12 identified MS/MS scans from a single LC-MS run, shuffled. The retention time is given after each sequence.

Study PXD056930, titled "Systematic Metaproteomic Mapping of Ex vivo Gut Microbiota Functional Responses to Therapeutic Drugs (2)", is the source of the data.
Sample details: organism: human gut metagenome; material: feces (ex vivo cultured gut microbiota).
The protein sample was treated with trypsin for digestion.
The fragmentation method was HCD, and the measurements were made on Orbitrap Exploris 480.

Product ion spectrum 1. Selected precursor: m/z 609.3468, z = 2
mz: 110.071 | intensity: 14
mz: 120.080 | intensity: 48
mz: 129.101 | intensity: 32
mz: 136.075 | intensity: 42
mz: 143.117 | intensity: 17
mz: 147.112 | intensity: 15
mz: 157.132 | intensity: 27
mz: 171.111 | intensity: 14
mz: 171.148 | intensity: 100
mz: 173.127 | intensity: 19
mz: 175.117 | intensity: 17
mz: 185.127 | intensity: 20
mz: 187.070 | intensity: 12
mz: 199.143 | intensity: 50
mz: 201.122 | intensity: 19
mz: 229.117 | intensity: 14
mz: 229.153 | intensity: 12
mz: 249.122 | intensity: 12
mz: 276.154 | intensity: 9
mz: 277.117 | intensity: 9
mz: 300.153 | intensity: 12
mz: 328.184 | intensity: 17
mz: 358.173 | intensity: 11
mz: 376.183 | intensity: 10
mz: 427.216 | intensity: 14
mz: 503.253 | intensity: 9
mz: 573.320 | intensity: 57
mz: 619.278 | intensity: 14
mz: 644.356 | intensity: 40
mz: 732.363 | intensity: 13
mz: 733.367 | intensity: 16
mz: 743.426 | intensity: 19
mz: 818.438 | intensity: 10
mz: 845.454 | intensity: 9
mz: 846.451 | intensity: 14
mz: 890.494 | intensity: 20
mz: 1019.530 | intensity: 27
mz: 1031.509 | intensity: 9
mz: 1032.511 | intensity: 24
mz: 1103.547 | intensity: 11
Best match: VVEFVAPSIEK [0.90]
Assignments:
y1+: 147.11
y2+: 276.15
y5+: 573.32
y6+: 644.36
y7+: 743.43
y8+: 890.49
y9+: 1019.53
b2+: 199.14
b3+: 328.18
y1-H2O+: 129.10
a2+: 171.15
int. VA-CO: 143.12
int. VA: 171.11
int. SI-CO: 173.13
int. SI: 201.12
int. VE: 229.12
int. EF-CO: 249.12
int. EF: 277.12
int. VEF-H2O: 358.17
int. VEF: 376.18
int. PSIE: 427.22
imm. F: 120.08
Recorded at 32.9 min

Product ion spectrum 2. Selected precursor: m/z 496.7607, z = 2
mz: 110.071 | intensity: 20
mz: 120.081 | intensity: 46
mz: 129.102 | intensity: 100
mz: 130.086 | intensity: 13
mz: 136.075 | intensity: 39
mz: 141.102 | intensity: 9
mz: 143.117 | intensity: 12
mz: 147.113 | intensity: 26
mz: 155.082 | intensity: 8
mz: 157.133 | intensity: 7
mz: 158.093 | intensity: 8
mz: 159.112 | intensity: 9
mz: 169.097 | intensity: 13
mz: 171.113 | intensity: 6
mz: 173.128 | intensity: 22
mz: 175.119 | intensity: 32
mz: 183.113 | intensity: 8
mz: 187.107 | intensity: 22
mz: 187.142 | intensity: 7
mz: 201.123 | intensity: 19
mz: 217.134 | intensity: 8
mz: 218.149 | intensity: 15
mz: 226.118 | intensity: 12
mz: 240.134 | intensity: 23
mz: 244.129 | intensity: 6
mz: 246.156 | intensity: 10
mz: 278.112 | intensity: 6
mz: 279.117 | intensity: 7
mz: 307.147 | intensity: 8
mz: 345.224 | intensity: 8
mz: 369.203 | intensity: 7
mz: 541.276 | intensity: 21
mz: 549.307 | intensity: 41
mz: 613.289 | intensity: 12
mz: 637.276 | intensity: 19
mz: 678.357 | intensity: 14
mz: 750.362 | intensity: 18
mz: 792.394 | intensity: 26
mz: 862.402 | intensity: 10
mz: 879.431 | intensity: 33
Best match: LSNEGFVAR [0.99]
Assignments:
y1+: 175.12
y2+: 246.16
y3+: 345.22
y6+: 678.36
y7+: 792.39
y8+: 879.43
b2+: 201.12
y1-NH3+: 158.09
y8-NH3+: 862.40
b2-H2O+: 183.11
a2+: 173.13
imm. F: 120.08
Recorded at 19.4 min

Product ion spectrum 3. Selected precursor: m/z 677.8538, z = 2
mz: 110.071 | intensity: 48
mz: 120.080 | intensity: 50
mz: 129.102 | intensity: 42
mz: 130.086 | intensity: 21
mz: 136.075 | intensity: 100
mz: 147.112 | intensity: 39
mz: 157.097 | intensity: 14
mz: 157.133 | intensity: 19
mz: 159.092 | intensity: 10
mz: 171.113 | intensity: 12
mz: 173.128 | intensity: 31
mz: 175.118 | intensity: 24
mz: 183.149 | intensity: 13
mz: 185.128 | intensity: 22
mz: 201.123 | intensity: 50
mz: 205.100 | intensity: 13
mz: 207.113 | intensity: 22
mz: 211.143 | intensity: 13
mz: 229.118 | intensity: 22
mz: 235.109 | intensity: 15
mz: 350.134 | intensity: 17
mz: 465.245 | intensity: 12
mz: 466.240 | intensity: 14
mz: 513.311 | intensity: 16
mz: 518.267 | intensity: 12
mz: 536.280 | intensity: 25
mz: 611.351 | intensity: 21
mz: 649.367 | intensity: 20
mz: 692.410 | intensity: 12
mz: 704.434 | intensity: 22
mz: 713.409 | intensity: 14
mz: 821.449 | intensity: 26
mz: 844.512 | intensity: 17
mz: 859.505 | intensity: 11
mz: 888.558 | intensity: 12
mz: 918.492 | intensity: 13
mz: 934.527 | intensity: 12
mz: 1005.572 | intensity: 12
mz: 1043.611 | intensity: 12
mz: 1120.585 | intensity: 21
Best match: YADALELIYQR [0.99]
Assignments:
y1+: 175.12
y3+: 466.24
y5+: 692.41
y6+: 821.45
y7+: 934.53
y8+: 1005.57
b2+: 235.11
b3+: 350.13
a2+: 207.11
imm. Y: 136.08
Probably mixed in: DLVHAIPLYAIK, charge 2, m/z 676.90; its peaks: y1+ 147.11, b2+ 229.12, b4+ 465.25, b5+ 536.28, b6+ 649.37, y6+ 704.43, b8+ 859.51, y8+ 888.56
Recorded at 44.4 min

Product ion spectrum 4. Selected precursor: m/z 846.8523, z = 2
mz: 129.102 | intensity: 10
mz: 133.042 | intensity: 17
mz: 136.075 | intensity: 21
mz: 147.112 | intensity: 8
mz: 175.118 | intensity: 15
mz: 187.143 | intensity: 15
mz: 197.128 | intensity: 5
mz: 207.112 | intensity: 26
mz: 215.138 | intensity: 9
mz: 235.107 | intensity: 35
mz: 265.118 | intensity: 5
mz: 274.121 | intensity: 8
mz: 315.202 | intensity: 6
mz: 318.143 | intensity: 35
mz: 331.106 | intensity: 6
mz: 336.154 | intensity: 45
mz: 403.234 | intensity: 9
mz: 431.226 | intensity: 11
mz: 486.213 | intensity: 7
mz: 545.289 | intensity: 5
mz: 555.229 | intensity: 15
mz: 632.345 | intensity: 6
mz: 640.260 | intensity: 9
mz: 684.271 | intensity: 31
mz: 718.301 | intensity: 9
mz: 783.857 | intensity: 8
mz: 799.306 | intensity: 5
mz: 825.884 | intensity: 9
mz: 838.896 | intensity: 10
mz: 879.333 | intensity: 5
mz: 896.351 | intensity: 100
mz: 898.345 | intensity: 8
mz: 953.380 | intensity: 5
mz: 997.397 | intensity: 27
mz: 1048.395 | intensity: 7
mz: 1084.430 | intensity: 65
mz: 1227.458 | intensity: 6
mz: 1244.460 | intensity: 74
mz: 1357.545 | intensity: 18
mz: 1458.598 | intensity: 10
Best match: AYTLC[+57.0215]STPDEGC[+57.0215]YR [0.99]
Assignments:
y1+: 175.12
y4+: 555.23
y5+: 684.27
y6+: 799.31
y7+: 896.35
y8+: 997.40
y9+: 1084.43
y10+: 1244.46
y11+: 1357.55
y12+: 1458.60
b2+: 235.11
b3+: 336.15
y7-NH3+: 879.33
b3-H2O+: 318.14
b4-H2O+: 431.23
a2+: 207.11
int. TL-CO: 187.14
int. TL-H2O: 197.13
int. TL: 215.14
int. YT: 265.12
int. LC[+57.0215]: 274.12
imm. C(cam): 133.04
imm. Y: 136.08
Recorded at 25.4 min

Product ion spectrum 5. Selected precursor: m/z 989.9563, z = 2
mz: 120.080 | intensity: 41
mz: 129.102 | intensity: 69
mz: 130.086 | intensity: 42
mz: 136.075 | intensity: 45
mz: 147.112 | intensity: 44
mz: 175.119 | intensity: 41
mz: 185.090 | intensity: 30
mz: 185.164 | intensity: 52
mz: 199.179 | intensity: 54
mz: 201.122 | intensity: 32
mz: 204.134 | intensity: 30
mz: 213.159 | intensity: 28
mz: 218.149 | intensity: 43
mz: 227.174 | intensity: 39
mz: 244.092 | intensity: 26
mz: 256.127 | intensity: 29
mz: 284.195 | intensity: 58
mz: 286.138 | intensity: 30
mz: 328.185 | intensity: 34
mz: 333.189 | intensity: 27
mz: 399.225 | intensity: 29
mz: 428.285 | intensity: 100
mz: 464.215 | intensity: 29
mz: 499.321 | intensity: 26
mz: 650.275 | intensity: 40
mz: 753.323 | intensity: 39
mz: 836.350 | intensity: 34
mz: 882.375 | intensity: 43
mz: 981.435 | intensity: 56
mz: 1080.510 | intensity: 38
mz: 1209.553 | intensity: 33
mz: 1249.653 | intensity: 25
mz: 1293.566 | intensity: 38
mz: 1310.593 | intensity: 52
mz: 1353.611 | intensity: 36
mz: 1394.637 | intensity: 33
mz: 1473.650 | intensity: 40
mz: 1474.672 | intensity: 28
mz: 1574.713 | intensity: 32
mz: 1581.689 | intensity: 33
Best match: LVDAGETGTADLWSDDWK [0.99]
Assignments:
y1+: 147.11
y2+: 333.19
y5+: 650.28
y6+: 836.35
y11+: 1293.57
b2+: 213.16
b3+: 328.19
b4+: 399.23
y1-H2O+: 129.10
y1-NH3+: 130.09
y13-H2O++: 753.32
a2+: 185.16
precursor-NH3++: 981.44
int. DAG: 244.09
int. VDA: 286.14
Recorded at 43.4 min

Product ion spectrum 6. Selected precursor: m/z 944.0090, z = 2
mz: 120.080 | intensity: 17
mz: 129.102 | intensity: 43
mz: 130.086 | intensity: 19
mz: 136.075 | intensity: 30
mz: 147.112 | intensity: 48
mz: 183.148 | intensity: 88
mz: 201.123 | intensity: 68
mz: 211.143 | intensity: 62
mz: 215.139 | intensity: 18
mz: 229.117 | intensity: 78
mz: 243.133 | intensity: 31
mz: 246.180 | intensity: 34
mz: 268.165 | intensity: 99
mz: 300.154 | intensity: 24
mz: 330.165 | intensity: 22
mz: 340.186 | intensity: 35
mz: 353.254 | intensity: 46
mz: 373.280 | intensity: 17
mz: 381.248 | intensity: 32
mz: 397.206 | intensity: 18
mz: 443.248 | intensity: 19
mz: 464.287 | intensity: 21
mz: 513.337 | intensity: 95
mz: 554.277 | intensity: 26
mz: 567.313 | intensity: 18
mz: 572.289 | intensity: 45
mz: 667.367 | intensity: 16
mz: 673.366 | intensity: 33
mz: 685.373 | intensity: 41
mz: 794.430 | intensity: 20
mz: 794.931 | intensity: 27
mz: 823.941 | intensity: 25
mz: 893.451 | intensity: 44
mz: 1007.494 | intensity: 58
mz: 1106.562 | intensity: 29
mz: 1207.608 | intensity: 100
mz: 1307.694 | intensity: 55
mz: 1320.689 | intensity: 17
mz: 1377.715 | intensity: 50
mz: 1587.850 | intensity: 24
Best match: DLAPLGITVNGYC[+57.0215]PGIVK [0.99]
Assignments:
y1+: 147.11
y2+: 246.18
y5+: 513.34
y6+: 673.37
y8+: 893.45
y9+: 1007.49
y10+: 1106.56
y11+: 1207.61
y12+: 1320.69
y13+: 1377.72
y15+: 1587.85
y15++: 794.43
b2+: 229.12
b3+: 300.15
b4+: 397.21
b6+: 567.31
y1-H2O+: 129.10
y1-NH3+: 130.09
a2+: 201.12
int. PL-CO: 183.15
int. PL: 211.14
int. IT: 215.14
int. PLG: 268.17
int. PLGI: 381.25
imm. Y: 136.08
y15++ 13C: 794.93
Recorded at 45.7 min

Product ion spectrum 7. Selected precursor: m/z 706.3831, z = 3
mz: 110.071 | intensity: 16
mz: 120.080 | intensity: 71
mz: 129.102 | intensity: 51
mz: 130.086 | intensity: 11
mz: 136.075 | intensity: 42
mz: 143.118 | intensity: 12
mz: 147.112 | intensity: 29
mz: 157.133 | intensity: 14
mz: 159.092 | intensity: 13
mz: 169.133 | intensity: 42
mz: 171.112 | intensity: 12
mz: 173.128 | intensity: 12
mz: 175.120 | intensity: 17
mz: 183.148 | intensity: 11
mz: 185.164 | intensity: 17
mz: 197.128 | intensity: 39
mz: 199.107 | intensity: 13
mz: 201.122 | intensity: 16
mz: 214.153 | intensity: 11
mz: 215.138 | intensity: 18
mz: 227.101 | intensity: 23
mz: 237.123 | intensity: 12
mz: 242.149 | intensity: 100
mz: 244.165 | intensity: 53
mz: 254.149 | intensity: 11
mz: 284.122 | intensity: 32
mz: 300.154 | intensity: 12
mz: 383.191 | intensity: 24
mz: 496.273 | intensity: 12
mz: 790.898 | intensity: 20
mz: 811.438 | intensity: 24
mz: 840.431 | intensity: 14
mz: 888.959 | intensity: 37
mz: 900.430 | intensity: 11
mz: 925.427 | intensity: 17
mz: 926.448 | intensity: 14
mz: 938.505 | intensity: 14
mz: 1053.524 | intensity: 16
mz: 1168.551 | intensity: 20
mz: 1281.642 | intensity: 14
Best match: GAIVPVGELLDKAGYEFNPK [0.99]
Assignments:
y1+: 147.11
y2+: 244.17
y9+: 1053.52
y10+: 1168.55
y11+: 1281.64
y14++: 790.90
y15++: 840.43
y16++: 888.96
b3+: 242.15
y1-H2O+: 129.10
y1-NH3+: 130.09
a3+: 214.15
int. VP-CO: 169.13
int. VP: 197.13
int. PVG: 254.15
int. GEL: 300.15
int. PVGE: 383.19
int. PVGEL: 496.27
imm. F: 120.08
imm. Y: 136.08
Recorded at 49.6 min

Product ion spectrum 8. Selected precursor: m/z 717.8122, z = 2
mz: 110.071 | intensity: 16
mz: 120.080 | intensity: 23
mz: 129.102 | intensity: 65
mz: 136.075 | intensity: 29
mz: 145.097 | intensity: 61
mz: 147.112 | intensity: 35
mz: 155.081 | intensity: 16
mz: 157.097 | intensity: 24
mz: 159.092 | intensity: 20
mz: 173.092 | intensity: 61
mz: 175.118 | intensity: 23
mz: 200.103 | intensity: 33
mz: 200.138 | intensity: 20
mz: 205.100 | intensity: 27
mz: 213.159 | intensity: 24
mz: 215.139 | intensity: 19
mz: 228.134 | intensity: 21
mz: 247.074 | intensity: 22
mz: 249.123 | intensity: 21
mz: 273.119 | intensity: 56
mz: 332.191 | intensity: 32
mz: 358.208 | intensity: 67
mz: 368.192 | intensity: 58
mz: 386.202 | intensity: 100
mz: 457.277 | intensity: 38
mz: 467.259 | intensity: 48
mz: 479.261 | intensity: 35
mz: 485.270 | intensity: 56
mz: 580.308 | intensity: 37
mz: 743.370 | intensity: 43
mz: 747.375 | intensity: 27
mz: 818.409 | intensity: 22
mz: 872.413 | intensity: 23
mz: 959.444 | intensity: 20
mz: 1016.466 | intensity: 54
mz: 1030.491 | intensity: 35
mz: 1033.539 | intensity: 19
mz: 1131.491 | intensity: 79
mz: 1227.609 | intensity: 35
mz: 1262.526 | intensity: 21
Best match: ATMDGSEYTFNAK [0.99]
Assignments:
y1+: 147.11
y3+: 332.19
y4+: 479.26
y5+: 580.31
y6+: 743.37
y7+: 872.41
y8+: 959.44
y9+: 1016.47
y10+: 1131.49
y11+: 1262.53
b2+: 173.09
y1-H2O+: 129.10
y2-H2O+: 200.14
b2-H2O+: 155.08
a2+: 145.10
imm. F: 120.08
imm. Y: 136.08
Recorded at 25.0 min

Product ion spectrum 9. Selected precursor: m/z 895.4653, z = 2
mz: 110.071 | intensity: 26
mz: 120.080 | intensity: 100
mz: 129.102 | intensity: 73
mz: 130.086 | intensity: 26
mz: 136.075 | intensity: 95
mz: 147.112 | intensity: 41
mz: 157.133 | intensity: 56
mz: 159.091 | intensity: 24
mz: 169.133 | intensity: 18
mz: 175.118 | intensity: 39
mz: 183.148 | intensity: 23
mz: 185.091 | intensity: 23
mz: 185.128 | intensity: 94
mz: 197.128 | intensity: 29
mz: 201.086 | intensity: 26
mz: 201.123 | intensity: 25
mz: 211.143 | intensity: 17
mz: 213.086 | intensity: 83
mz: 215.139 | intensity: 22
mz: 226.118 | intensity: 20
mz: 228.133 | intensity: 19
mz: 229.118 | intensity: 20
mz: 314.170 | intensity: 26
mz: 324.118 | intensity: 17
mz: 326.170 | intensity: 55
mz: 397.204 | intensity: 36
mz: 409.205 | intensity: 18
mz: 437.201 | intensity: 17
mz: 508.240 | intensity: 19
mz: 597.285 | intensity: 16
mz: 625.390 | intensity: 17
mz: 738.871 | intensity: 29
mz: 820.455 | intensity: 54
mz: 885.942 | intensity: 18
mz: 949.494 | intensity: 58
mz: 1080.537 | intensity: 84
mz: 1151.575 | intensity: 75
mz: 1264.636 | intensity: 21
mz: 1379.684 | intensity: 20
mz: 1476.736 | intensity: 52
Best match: LAEPDLAMEGSLMTALK [0.90]
Assignments:
y1+: 147.11
y8+: 820.46
y9+: 949.49
y10+: 1080.54
y11+: 1151.58
y13+: 1379.68
y14+: 1476.74
y14++: 738.87
b2+: 185.13
b3+: 314.17
y1-H2O+: 129.10
y1-NH3+: 130.09
b5-H2O+: 508.24
a2+: 157.13
int. PD-CO: 185.09
int. AE: 201.09
int. SL: 201.12
int. PD: 213.09
int. DL: 229.12
int. PDL: 326.17
int. PDLA: 397.20
Recorded at 50.1 min

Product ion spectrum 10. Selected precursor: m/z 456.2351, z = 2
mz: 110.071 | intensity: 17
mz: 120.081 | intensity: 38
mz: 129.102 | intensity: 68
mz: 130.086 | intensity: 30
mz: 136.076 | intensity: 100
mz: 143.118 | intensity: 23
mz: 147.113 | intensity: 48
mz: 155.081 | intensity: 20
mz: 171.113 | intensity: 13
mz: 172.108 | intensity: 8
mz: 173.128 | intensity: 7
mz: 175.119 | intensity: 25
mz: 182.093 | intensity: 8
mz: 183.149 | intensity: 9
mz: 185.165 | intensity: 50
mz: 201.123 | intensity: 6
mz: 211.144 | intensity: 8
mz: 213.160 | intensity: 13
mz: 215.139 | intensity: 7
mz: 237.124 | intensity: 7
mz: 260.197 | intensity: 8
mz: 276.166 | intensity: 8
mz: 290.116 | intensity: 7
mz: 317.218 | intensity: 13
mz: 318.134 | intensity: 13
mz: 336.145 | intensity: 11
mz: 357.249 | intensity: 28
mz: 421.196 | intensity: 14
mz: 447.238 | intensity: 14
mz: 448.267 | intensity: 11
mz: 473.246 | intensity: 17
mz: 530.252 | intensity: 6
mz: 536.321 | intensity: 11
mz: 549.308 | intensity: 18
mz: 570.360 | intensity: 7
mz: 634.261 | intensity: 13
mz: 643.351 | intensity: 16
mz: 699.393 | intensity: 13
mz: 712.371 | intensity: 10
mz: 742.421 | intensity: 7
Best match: QAYTMGIK [0.99]
Assignments:
y1+: 147.11
y2+: 260.20
y3+: 317.22
y5+: 549.31
y6+: 712.37
y1-H2O+: 129.10
y1-NH3+: 130.09
b2-H2O+: 182.09
b6-H2O+: 634.26
a2+: 172.11
int. TMG: 290.12
imm. Y: 136.08
Recorded at 21.1 min

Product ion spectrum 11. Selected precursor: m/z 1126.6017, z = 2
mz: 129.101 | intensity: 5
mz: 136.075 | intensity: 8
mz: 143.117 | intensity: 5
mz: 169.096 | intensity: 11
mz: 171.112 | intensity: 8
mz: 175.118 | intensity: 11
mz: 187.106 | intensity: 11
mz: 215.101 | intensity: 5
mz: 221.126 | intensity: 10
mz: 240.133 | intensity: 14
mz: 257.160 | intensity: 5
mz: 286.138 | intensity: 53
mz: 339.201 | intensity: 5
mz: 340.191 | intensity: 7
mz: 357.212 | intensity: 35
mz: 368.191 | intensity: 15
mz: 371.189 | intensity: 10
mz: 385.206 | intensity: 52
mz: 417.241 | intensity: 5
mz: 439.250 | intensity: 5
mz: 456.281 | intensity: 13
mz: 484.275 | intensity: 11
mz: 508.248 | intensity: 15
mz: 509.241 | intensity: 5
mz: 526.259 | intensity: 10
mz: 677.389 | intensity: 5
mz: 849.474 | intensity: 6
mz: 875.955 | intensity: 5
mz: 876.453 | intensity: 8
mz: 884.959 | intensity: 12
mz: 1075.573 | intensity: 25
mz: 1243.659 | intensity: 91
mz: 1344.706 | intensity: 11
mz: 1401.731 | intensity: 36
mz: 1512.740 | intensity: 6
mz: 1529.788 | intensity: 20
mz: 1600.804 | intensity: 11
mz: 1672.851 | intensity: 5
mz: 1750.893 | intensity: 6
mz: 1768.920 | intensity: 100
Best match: GLDVVPAAQGTPAPETAFILER [0.99]
Assignments:
y1+: 175.12
y3+: 417.24
y5+: 677.39
y7+: 849.47
y9+: 1075.57
y11+: 1243.66
y12+: 1344.71
y13+: 1401.73
y14+: 1529.79
y17+: 1768.92
y17++: 884.96
b2+: 171.11
b3+: 286.14
b4+: 385.21
b5+: 484.28
y17-H2O+: 1750.89
y17-H2O++: 875.96
y17-NH3++: 876.45
a2+: 143.12
a4+: 357.21
a5+: 456.28
int. PA: 169.10
int. DV-CO: 187.11
int. DV: 215.10
int. PAA: 240.13
int. VPAA: 339.20
int. PAAQ: 368.19
int. PAAQGT: 526.26
Recorded at 46.5 min

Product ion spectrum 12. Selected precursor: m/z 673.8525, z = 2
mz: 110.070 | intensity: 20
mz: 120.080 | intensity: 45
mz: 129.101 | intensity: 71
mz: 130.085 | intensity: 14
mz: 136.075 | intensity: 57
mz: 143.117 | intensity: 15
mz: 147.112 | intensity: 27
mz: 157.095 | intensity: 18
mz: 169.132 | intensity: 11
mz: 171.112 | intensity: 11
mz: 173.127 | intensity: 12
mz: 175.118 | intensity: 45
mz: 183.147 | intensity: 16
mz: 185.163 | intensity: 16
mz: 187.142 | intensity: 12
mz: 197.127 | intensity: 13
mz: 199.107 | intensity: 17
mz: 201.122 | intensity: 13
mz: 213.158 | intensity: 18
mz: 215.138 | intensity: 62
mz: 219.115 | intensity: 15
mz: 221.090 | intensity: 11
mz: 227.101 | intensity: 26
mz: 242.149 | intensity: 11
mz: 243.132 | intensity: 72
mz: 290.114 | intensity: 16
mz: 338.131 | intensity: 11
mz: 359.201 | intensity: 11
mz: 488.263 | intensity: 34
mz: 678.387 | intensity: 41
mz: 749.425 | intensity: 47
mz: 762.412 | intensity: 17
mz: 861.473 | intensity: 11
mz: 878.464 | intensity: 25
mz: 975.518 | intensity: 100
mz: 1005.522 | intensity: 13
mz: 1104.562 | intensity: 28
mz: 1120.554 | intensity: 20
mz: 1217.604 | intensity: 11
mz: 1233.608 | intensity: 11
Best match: IEEPEAGSLFVR [0.99]
Assignments:
y1+: 175.12
y6+: 678.39
y7+: 749.43
y8+: 878.46
y9+: 975.52
y9++: 488.26
y10+: 1104.56
y11+: 1233.61
b2+: 243.13
a2+: 215.14
int. SL-CO: 173.13
int. EP-CO: 199.11
int. SL: 201.12
int. EP: 227.10
imm. F: 120.08
Recorded at 34.9 min